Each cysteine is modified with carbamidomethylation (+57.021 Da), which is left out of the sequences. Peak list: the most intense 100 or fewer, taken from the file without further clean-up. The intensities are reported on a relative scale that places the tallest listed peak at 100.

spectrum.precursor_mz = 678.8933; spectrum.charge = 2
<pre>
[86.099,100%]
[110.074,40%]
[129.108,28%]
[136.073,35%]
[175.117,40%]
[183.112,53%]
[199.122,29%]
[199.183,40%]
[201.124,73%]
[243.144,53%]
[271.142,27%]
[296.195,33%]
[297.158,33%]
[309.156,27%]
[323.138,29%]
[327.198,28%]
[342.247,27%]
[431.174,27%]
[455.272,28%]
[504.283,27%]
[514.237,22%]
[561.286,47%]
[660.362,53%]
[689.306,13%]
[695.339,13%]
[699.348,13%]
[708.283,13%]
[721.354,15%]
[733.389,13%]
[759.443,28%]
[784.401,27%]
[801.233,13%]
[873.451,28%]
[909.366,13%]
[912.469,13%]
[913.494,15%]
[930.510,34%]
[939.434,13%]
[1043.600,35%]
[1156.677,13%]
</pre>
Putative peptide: VTIIGGGVVGTNAAK
Certainty: fairly high, 90%
Other contenders: none
Calculated mass: 1355.7773 Da | Precursor mass error: -3.8 ppm | Share of listed intensity explained: 36% | Backbone bonds with an ion: 5 of 14 | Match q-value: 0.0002 | From protein: Alanine dehydrogenase (ald, Q08352) | Organism: Bacillus subtilis | Residues whose order the peaks leave open: V1-T2, V8-G10, T11-K15
Peaks accounted for:
  86.099 L/I immonium
  183.112 b2-H2O
  201.124 b2
  271.142 internal GGGV
  296.195 b3-H2O
  504.283 y5
  759.443 y8
  913.494 y11-NH3
  930.510 y11
  1043.600 y12
  1156.677 y13

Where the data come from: The sample under study is from Bacillus subtilis. The sample: extract: phosphopeptide enrichment. Proteolytic enzyme: trypsin. The peptides were measured on TripleTOF 5600.